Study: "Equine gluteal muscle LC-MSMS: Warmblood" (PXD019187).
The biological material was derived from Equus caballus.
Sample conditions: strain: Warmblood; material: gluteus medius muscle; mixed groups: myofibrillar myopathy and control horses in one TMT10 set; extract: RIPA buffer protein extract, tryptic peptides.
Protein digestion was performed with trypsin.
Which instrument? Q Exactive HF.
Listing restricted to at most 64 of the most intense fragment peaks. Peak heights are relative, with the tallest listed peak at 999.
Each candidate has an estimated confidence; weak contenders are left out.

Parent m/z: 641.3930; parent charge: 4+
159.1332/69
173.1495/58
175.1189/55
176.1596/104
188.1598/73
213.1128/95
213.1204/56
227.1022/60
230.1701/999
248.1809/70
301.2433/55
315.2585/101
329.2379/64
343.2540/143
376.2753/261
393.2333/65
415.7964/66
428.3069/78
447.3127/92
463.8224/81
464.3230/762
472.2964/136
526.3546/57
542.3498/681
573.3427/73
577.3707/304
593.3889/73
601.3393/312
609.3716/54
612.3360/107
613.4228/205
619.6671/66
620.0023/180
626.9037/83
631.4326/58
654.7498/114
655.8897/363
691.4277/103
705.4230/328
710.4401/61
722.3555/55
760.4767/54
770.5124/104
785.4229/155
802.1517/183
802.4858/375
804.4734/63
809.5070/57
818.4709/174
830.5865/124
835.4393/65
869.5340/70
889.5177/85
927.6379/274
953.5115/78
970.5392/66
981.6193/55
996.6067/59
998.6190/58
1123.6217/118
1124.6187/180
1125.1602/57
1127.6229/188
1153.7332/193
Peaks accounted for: 376.2753 -> y1, 830.5865 -> y3, 415.7964 -> y3++, 927.6379 -> y4, 464.3230 -> y4++, 1153.7332 -> y6, 577.3707 -> y6++, 626.9037 -> y7++, 593.3889 -> y10+++, 981.6193 -> y12++, 654.7498 -> y12+++, 343.2540 -> b1, 472.2964 -> b2, 601.3393 -> b3, 785.4229 -> b5, 953.5115 -> b7, 655.8897 -> b8++, 705.4230 -> b9++, 818.4709 -> b11++, 315.2585 -> a1, 573.3427 -> a3, 227.1022 -> int EP, 526.3546 -> int PAK(tmt), 710.4401 -> int PSPAK(tmt), 809.5070 -> int PSPAK(tmt)V, 230.1701 -> cleaved tag
Putative peptide: (tmt)-IEEPSPAK(tmt)VPEPPK(tmt)K(tmt)
Reliability: 99%
Alternative assignments: none found
Modifications: a TMT 6/10/11-plex tag on the N-terminus, a TMT 6/10/11-plex tag on K8, a TMT 6/10/11-plex tag on K14 and a TMT 6/10/11-plex tag on K15 | Elemental formula: C107[13C]16H204N22[15N]4O31 | Error: -6.8 ppm | Explained intensity: 56% | Source protein: Titin (TTN, A0A5F5PKC5) | Protein positions: 9419-9433 | Organism: Equus caballus | Order taken from the database: P4-S5, P6-A7, P10-E11, P13-K14